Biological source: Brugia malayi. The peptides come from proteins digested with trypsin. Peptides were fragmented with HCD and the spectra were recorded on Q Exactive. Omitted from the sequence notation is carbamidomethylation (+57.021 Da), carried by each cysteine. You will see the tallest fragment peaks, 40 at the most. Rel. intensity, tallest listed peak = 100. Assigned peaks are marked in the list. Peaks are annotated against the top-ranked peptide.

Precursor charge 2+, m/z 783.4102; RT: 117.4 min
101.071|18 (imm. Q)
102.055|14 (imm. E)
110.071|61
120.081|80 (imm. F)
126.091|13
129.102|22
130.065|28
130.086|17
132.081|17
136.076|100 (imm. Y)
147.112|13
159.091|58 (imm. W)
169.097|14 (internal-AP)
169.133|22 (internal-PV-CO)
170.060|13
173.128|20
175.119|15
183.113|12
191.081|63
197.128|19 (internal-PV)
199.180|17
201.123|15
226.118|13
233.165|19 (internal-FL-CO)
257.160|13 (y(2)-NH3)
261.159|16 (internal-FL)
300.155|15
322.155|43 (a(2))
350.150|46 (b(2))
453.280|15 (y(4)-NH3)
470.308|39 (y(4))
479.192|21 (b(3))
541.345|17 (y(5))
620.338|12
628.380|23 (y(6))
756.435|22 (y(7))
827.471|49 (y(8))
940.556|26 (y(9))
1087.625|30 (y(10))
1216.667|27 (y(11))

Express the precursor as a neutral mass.
1564.806 Da, from (m/z − 1.00728) × 2.

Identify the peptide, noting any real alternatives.
YWEFLAQSAPVRV
ID confidence: 0.99
Alternatives: nothing close

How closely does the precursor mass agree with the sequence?
We calculate m/z 783.4092, so the error is +1.3 ppm.

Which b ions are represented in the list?
b2 and b3.

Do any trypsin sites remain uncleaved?
1; cleavage was missed after R12.

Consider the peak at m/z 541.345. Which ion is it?
Peak at m/z 541.345, assigned y(5): the last 5 residues (APVRV), charge 1+.